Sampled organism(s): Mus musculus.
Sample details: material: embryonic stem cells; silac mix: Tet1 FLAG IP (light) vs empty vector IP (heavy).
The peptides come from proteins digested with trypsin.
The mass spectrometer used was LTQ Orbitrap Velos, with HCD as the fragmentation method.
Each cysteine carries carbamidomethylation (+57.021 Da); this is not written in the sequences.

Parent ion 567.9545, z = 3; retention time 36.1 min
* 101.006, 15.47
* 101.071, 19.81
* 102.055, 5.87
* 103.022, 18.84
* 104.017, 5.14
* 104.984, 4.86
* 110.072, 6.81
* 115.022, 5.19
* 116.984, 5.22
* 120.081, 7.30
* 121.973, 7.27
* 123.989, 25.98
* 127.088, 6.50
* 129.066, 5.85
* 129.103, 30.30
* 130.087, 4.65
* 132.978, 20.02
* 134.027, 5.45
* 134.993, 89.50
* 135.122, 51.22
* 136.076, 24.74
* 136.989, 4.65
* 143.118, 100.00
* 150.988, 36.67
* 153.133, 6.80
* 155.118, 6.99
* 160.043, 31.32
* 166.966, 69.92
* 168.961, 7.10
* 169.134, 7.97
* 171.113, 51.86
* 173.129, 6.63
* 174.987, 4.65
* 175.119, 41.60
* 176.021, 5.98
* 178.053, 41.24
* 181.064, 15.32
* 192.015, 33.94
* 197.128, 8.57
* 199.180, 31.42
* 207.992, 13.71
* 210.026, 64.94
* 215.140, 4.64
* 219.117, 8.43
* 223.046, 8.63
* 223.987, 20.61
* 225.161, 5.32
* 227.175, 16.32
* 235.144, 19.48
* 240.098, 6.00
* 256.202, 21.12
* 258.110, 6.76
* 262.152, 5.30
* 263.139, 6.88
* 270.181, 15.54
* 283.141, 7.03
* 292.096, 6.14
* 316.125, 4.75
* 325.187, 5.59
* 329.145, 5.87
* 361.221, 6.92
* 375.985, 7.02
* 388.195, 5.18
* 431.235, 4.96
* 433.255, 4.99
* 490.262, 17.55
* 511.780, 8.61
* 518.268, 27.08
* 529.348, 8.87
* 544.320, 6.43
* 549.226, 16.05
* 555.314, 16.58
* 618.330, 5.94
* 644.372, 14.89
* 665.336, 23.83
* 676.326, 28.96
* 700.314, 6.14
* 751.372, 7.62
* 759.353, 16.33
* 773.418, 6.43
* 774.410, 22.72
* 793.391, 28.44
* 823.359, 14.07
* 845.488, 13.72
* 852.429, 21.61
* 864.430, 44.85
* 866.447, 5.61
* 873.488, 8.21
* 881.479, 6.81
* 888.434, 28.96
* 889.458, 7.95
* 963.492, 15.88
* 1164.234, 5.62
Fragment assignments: 175.119 (y1); 361.221 (y3); 490.262 (y4); 676.326 (y6); 823.359 (y7); 227.175 (b2); 555.314 (b5); 199.180 (a2); 101.071 (immonium Q); 102.055 (immonium E)
Best match: LIEQAPVQM[+15.9949]GEESVR, probable, 90%
Monoisotopic mass: 1700.8403 Da
Mass error: +0.8 ppm
Source protein: Telomere-associated protein RIF1 (Rif1, Q6PR54)
Position in protein: 169-183
Neutral mass: 1700.842 Da